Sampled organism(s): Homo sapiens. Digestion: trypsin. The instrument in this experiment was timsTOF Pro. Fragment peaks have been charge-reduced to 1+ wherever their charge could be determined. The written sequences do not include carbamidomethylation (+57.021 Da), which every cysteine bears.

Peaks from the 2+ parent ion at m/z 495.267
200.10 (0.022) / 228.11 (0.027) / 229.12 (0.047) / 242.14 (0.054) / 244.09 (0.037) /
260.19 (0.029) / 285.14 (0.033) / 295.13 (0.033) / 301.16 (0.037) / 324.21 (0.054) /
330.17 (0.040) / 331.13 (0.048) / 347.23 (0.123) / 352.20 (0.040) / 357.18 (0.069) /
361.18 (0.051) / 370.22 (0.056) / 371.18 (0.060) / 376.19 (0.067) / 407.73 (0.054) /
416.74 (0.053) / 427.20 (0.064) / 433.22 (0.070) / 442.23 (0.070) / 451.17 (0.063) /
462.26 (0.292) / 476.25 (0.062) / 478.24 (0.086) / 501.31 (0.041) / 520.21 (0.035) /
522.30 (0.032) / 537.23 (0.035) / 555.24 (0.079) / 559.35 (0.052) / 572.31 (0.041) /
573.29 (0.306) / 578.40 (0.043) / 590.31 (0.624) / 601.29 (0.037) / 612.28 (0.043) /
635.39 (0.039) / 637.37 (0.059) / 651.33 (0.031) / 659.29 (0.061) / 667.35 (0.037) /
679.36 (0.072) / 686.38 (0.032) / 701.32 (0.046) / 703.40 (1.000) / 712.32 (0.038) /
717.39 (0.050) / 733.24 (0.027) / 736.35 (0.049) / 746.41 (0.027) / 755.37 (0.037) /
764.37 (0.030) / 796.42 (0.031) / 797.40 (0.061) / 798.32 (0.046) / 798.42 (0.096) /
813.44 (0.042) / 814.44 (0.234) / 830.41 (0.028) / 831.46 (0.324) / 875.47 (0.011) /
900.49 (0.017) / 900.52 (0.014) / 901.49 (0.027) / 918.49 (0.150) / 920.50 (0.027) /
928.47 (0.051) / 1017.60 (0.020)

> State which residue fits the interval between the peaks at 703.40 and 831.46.
The observed gap, 128.06, agrees with the residue mass of glutamine (Q), 128.06.

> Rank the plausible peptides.
ASQLQDSLK
ID confidence: 0.99

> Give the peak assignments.
y2 = 260.19; y3 = 347.23; y6++ = 352.20; y4 = 462.26; y5-H2O = 572.31; y5-NH3 = 573.29; y5 = 590.31; y6-NH3 = 686.38; y6 = 703.40; b7-H2O = 712.32; y7-H2O = 813.44; y7-NH3 = 814.44; y7 = 831.46; y8-H2O = 900.49; y8 = 918.49